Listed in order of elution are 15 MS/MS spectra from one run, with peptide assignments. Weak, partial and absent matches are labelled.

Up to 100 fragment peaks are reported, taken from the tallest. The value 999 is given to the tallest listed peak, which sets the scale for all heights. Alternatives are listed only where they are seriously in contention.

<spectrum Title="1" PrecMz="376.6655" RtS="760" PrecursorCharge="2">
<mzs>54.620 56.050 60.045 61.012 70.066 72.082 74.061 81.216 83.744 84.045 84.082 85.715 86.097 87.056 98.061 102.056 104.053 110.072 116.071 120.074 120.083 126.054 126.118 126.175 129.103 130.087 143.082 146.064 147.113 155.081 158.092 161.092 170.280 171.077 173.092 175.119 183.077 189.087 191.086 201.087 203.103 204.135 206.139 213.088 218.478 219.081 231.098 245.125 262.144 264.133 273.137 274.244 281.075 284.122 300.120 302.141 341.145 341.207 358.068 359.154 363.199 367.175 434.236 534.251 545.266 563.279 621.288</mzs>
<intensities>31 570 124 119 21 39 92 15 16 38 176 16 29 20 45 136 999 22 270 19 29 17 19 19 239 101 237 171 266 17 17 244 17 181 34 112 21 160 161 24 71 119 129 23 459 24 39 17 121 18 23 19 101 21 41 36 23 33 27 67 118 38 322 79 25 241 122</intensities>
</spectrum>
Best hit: MSGTNDK - 55%; alternatively another sequence or form - 45%
Fragment annotation: {"104.053": "M immonium", "147.113": "y1", "129.103": "y1-H2O", "84.082": "K-NH3 immonium", "191.086": "a2", "60.045": "S immonium", "621.288": "y6", "262.144": "y2", "130.087": "y1-NH3", "74.061": "T immonium", "534.251": "y5", "359.154": "y3-NH3", "302.141": "y6-H2O^2+", "219.081": "b2", "87.056": "N immonium"}

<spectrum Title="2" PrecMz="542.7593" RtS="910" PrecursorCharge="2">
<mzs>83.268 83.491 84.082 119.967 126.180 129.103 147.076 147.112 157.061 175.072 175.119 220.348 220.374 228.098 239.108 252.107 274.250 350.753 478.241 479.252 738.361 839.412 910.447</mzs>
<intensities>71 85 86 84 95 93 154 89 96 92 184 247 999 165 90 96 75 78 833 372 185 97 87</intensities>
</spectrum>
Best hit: SSATSSTTNTK - 90%
Matched intensity: 26% | Protein match: Thin, isoform C (tn, B7YZK8) | Location: 867-877
Fragment annotation: {"738.361": "y7", "228.098": "b3-H2O", "147.076": "a2", "839.412": "y8", "157.061": "b2-H2O", "129.103": "y1-H2O", "175.072": "b2", "147.112": "y1", "910.447": "y9", "84.082": "K-NH3 immonium"}

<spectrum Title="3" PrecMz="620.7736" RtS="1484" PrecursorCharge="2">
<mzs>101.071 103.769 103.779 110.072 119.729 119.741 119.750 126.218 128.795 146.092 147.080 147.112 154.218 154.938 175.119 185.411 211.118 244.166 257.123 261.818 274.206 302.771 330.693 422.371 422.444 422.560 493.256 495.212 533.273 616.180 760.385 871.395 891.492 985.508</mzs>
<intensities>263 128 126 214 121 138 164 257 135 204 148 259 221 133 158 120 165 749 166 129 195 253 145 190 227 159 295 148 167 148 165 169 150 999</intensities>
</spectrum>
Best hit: unassigned

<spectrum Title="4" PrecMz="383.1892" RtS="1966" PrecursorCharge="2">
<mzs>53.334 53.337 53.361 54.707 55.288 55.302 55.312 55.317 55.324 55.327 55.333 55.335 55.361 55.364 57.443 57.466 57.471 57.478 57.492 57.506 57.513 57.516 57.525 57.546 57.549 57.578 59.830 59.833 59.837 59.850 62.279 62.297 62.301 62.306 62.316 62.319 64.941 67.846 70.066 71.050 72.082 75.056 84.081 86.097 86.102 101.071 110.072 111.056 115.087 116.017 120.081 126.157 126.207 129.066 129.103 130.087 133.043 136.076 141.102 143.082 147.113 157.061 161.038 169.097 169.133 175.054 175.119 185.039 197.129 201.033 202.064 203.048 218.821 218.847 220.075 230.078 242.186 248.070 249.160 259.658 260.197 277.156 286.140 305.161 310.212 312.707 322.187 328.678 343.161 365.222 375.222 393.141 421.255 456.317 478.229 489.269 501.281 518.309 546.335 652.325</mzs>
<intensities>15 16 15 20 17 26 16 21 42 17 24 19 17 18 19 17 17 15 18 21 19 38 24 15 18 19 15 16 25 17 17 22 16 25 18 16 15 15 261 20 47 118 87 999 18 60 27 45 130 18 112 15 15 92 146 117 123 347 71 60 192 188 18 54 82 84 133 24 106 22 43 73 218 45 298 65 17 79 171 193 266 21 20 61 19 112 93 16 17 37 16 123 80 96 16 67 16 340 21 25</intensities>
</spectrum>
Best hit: none found

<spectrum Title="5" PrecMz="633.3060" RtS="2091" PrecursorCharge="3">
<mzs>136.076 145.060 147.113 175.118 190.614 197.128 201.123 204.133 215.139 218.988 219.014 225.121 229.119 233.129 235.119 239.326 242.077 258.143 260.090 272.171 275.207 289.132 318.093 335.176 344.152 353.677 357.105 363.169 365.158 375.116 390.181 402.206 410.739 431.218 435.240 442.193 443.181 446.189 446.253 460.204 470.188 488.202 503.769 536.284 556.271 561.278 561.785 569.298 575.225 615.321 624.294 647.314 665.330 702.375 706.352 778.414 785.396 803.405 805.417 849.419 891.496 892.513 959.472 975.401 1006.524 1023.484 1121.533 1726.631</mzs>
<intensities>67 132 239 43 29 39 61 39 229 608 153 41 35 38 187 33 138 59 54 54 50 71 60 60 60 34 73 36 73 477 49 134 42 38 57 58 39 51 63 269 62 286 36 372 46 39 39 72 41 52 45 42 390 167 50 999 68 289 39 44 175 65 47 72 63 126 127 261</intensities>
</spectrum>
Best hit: unknown

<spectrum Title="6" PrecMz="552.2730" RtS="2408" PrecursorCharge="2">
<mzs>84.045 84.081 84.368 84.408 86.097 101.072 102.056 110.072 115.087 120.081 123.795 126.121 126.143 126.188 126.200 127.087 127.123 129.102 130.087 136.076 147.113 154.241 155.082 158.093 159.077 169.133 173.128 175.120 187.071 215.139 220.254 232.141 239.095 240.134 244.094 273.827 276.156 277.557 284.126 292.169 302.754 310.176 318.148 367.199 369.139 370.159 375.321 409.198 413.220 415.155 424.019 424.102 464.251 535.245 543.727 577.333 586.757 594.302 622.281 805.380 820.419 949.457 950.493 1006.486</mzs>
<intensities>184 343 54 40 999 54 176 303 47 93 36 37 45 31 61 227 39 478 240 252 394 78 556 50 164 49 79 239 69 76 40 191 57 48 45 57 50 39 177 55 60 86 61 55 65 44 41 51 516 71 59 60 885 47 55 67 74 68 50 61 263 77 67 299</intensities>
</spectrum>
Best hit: unidentified

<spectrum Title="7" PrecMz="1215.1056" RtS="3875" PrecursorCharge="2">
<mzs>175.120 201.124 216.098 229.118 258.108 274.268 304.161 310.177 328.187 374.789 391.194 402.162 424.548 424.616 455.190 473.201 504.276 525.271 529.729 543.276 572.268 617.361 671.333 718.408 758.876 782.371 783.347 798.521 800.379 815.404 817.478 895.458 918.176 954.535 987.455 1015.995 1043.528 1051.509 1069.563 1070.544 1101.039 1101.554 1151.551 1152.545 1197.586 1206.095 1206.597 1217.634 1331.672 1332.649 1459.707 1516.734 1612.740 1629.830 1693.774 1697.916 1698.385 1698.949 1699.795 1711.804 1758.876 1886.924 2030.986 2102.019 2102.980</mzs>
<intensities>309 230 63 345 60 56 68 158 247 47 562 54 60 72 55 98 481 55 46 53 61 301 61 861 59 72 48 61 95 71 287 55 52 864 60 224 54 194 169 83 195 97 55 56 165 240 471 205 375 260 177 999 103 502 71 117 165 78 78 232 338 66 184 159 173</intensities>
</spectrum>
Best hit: EVVAGSQELGQDFDHVTLLSER - 99%
Matched intensity: 82%
Fragment annotation: {"1516.734": "y13", "954.535": "y8", "718.408": "y6", "391.194": "y3", "1629.830": "y14", "504.276": "y4", "1206.597": "p-NH3^2+", "1331.672": "y11", "229.118": "b2", "1758.876": "y15", "175.120": "y1", "617.361": "y5", "817.478": "y7", "328.187": "b3", "1206.095": "p-H2O^2+", "1711.804": "b16", "201.124": "a2", "1015.995": "y18^2+", "1101.039": "y20^2+", "1051.509": "y19^2+", "2030.986": "y18", "1459.707": "y12", "1069.563": "y9", "2102.019": "y19", "310.177": "b3-H2O", "1612.740": "b15", "800.379": "b8", "782.371": "b8-H2O", "815.404": "y14^2+", "1693.774": "b16-H2O", "304.161": "y2", "1886.924": "y16", "216.098": "internal SQ", "671.333": "b7", "258.108": "internal QE", "758.876": "y13^2+", "895.458": "b9-H2O", "525.271": "b6-H2O", "402.162": "internal GSQE", "543.276": "b6", "783.347": "b8-NH3"}

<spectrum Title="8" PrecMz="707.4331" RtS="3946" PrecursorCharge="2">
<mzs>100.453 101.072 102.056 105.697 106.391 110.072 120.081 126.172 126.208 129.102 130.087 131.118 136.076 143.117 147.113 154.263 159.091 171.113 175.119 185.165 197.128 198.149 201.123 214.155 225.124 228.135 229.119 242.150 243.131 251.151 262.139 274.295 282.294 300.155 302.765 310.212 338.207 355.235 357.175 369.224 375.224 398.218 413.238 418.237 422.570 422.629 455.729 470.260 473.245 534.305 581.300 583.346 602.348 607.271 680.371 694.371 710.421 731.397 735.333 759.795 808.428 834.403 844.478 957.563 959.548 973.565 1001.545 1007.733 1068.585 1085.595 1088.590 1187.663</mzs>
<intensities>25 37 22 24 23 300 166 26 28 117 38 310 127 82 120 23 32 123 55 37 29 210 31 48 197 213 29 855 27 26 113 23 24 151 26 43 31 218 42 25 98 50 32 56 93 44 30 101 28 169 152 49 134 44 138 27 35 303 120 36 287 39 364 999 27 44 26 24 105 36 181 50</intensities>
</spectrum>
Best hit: no reliable match

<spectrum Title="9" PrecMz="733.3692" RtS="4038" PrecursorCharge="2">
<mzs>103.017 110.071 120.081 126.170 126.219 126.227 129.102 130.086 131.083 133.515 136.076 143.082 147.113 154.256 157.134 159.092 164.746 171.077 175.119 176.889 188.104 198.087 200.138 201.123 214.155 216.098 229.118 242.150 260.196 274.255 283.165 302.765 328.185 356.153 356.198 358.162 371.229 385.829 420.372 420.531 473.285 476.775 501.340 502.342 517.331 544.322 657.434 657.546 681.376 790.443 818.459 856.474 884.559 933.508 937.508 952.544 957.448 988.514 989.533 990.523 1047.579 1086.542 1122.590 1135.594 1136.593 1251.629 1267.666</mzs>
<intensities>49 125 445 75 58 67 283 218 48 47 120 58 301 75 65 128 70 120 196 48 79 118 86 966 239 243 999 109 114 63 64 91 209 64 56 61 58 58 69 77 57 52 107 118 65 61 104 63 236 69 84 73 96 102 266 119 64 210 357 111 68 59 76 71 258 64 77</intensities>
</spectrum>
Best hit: no reliable match

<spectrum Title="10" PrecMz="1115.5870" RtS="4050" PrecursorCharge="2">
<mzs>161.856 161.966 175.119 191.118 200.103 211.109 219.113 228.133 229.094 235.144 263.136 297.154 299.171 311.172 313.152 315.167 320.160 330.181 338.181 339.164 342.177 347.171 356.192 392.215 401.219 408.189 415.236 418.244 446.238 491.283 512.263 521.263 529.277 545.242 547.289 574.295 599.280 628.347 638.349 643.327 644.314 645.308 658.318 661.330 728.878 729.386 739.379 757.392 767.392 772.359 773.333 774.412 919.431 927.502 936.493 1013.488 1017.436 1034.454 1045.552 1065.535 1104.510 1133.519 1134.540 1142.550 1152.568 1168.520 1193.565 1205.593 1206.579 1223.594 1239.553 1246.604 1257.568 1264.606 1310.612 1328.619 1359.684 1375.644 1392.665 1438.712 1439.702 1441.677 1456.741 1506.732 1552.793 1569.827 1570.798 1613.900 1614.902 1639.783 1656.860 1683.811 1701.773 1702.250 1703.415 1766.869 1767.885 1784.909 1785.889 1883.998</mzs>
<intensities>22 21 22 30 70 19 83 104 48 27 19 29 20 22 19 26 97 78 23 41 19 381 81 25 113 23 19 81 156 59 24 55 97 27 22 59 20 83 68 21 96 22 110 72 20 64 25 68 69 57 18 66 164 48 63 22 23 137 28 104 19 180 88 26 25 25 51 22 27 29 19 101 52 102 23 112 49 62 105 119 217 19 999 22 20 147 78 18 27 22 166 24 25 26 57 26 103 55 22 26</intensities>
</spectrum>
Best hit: FAQVQSLPLIVDFNHESASK - 90%
Matched intensity: 61% | Protein match: Protein disulfide-isomerase (Pdi, P54399) | Location: 228-247
Fragment annotation: {"1456.741": "y13", "347.171": "b3", "1439.702": "y13-NH3", "1133.519": "y10", "1656.860": "y15", "919.431": "y8", "446.238": "b4", "1569.827": "y14", "1034.454": "y9", "1438.712": "y13-H2O", "658.318": "y6", "228.133": "internal QV", "1767.885": "y16-NH3", "1246.604": "y11", "644.314": "b6-NH3", "219.113": "b2", "356.192": "internal QVQ", "418.244": "a4", "661.330": "b6", "200.103": "internal AQ", "757.392": "b7-NH3", "774.412": "b7", "574.295": "b5", "772.359": "y7", "521.263": "y5", "1784.909": "y16", "1359.684": "y12", "191.118": "a2", "297.154": "internal VQS-H2O", "315.167": "internal VQS", "1883.998": "y17", "392.215": "y4", "1017.436": "y9-NH3", "643.327": "b6-H2O", "728.878": "y13^2+", "299.171": "internal AQV", "1552.793": "y14-NH3"}
Probable second peptide in the scan: VYGLNNIQADEM(ox)VEFSSGLK, 2+, precursor 1115.54. Ions: b3 320.160, y5 491.283, b5 547.289, y6 638.349, y7 767.392, y11 1257.568

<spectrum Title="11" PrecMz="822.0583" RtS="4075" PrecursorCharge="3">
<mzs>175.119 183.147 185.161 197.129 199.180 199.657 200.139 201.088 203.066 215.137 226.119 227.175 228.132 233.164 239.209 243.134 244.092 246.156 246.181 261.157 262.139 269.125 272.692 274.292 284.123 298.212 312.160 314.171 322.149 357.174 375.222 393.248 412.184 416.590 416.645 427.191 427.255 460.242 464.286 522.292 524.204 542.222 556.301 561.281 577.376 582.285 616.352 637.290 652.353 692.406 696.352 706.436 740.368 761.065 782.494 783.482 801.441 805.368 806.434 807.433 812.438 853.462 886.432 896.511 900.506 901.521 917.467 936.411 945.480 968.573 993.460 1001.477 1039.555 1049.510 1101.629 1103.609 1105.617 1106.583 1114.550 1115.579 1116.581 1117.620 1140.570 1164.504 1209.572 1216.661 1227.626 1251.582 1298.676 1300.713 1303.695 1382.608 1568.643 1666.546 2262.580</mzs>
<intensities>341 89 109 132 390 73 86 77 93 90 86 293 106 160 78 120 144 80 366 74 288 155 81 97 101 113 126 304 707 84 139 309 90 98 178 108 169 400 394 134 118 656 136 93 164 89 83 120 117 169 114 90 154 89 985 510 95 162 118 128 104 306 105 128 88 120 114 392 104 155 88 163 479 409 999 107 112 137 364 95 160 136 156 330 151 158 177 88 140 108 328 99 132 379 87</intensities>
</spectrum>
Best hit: ILAELENIDDEC(cam)DQNDIAFVK - 99%
Matched intensity: 19% | Protein match: Hulk, isoform F (hlk, E1JGY6) | Location: 521-541
Fragment annotation: {"1049.510": "y9", "464.286": "y4", "199.180": "a2", "246.181": "y2", "393.248": "y3", "227.175": "b2", "427.255": "b4", "692.406": "y6", "577.376": "y5", "1209.572": "y10", "1568.643": "y13", "197.129": "y3^2+", "896.511": "b8", "806.434": "y7", "917.467": "y8-NH3", "298.212": "b3"}

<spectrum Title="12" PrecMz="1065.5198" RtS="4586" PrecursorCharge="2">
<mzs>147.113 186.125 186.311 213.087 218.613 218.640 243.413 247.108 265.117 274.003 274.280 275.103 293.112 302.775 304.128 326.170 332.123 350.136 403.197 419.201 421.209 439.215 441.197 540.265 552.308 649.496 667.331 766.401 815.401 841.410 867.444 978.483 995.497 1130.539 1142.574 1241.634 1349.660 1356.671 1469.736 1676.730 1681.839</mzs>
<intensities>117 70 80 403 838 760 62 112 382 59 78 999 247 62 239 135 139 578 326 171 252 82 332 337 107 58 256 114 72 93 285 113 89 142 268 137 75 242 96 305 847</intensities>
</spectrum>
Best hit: EYGVPDIDVFQTVDLYEK - 99%
Matched intensity: 65% | Protein match: Muscle-specific protein 20 (Mp20, P14318) | Location: 88-105
Fragment annotation: {"275.103": "b2-H2O", "1681.839": "y14", "350.136": "b3", "213.087": "internal PD", "265.117": "a2", "540.265": "internal PDIDV", "441.197": "internal PDID", "867.444": "y7", "1142.574": "y9", "667.331": "y5", "421.209": "y3-H2O", "293.112": "b2", "1356.671": "y11", "332.123": "b3-H2O", "1241.634": "y10", "326.170": "internal PDI", "147.113": "y1", "766.401": "y6", "978.483": "y8-NH3", "552.308": "y4", "1469.736": "y12", "841.410": "y14^2+", "995.497": "y8", "439.215": "y3"}

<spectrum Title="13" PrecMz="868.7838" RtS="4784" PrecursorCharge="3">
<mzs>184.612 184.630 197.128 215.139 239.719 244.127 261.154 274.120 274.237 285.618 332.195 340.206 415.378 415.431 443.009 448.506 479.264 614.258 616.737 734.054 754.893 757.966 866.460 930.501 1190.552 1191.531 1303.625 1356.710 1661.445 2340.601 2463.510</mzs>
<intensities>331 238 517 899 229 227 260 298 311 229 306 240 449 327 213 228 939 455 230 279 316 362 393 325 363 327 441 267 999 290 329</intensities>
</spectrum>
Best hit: ELQNM(ox)LQEDELRDAVLLVFANK - 60%; alternatively another sequence or form - 40%
Fragment annotation: {"479.264": "y4", "215.139": "a2", "614.258": "b5-H2O", "930.501": "y16^2+", "332.195": "y3", "261.154": "y2", "244.127": "y2-NH3"}

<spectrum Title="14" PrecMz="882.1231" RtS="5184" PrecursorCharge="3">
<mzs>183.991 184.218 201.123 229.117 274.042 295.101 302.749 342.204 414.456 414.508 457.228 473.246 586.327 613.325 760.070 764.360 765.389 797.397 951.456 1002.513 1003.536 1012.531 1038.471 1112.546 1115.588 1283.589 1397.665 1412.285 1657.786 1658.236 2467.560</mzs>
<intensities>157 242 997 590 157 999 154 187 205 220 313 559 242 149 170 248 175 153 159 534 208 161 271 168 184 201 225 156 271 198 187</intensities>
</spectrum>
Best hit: not identified

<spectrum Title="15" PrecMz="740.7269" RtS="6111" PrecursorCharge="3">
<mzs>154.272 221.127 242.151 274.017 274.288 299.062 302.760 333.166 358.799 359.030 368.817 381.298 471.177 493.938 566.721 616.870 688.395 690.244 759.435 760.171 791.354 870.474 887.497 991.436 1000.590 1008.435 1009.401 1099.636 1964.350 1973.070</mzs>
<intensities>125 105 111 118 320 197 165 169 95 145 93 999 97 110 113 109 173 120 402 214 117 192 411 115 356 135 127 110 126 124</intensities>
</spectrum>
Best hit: TFDC(cam)ATLAAGLVLQAVDSVLR - 90%
Matched intensity: 36%
Fragment annotation: {"887.497": "y8", "759.435": "y7", "1000.590": "y9", "870.474": "y8-NH3", "688.395": "y6", "1008.435": "b10", "791.354": "b7-H2O", "242.151": "internal AGL", "1099.636": "y10", "221.127": "a2"}

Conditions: The sample was prepared from Drosophila melanogaster. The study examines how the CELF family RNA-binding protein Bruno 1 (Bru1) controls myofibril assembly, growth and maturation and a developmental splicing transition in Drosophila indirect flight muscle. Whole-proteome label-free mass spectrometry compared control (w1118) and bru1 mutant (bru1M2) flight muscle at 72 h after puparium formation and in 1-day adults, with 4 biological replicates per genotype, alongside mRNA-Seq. Experimental condition: material: flight muscle. The proteins were cleaved with trypsin. The instrument in this experiment was Q Exactive HF; ions were fragmented by HCD.